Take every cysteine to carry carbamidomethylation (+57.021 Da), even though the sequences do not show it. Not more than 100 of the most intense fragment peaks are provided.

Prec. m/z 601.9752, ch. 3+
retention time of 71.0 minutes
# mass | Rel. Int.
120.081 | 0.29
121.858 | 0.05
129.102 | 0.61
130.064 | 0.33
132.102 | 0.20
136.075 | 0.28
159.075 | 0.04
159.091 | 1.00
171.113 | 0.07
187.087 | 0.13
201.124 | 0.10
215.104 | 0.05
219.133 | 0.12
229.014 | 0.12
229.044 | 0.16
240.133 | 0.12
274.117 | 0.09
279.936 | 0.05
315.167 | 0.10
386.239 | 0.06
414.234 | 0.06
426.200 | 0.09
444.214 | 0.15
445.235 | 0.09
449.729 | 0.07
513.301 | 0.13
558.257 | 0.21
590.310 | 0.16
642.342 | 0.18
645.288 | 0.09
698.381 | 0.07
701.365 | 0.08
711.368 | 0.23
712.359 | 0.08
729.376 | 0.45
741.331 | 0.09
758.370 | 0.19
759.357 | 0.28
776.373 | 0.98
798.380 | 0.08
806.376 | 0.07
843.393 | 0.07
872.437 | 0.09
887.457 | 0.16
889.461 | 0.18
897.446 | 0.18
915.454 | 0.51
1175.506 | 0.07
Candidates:
  KADVVESWIGEKENSL (99%)
Chemical formula: C79H126N20O28
Mass error: -0.7 ppm
Matched intensity: 65%
Bond coverage: 10 of 15
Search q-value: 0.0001
Protein match: Spectrin alpha chain, non-erythrocytic 1 (SPTAN1, Q13813)
Taxon: Homo sapiens
Measured neutral mass: 1802.904 Da
Assigned peaks: 159.09: immonium W | 776.37: y7 | 915.45: b8 | 729.38: b7 | 759.36: y7-NH3 | 711.37: b7-H2O | 132.10: y1 | 758.37: y7-H2O | 889.46: y8 | 642.34: b6 | 897.45: b8-H2O | 590.31: y5 | 887.46: a8 | 444.21: y4-H2O | 513.30: b5 | 219.13: y2 | 315.17: b3 | 201.12: y2-H2O | 872.44: y8-NH3 | 445.24: y8(2+) | 274.12: internal SW | 712.36: b7-NH3 | 171.11: internal IG | 414.23: b4 | 386.24: a4 | 215.10: internal DV

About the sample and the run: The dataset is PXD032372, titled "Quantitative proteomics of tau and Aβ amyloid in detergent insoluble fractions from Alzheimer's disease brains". Source organism: Homo sapiens. Recorded for this sample: material: frontal cortex; clinical group: Alzheimer's disease. The proteins had been digested by Lys-N. Instrument: Orbitrap Eclipse; fragmentation: HCD.